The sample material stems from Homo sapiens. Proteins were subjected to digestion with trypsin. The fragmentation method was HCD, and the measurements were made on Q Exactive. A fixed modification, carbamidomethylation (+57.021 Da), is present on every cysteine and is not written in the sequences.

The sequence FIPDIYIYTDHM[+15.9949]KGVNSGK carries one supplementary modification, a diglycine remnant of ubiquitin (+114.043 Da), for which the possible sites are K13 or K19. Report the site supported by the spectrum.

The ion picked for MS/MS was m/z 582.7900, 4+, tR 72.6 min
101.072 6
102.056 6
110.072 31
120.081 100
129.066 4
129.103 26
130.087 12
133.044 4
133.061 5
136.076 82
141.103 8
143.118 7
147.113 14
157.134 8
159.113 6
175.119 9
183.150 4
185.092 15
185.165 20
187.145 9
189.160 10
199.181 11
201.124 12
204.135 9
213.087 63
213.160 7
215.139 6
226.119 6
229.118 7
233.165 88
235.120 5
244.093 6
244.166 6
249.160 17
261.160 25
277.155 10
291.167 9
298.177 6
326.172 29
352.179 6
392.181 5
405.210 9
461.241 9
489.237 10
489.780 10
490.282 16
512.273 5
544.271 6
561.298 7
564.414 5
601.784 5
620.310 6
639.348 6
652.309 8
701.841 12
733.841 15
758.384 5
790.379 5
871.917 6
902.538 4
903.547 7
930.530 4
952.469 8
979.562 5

The modification lies on K13, hence FIPDIYIYTDHM[+15.9949]K[+114.0429]GVNSGK. Putting the modification on K13 matches y1 at 147.113, y2 at 204.135 and y3 at 291.167; putting it on K19 does not.

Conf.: almost certain
Explained peaks:
  110.07 imm(H)
  120.08 imm(F)
  129.10 y1-H2O
  130.09 y1-NH3
  136.08 imm(Y)
  147.11 y1
  185.09 internal PD-CO
  201.12 internal DI-CO
  204.14 y2
  213.09 internal PD
  229.12 internal DI
  233.17 a2
  249.16 internal IY-CO
  261.16 b2
  277.16 internal IY
  291.17 y3
  326.17 internal IPD
  392.18 internal DIY
  405.21 y4
  489.24 internal PDIY
  512.27 y9-CH4SO²⁺
  544.27 y9²⁺
  561.30 y6
  601.78 y10²⁺
  620.31 y11-CH4SO²⁺
  652.31 y11²⁺
  701.84 y12-CH4SO²⁺
  733.84 y12²⁺
  758.38 y13-CH4SO²⁺
  790.38 y13²⁺
  871.92 y14²⁺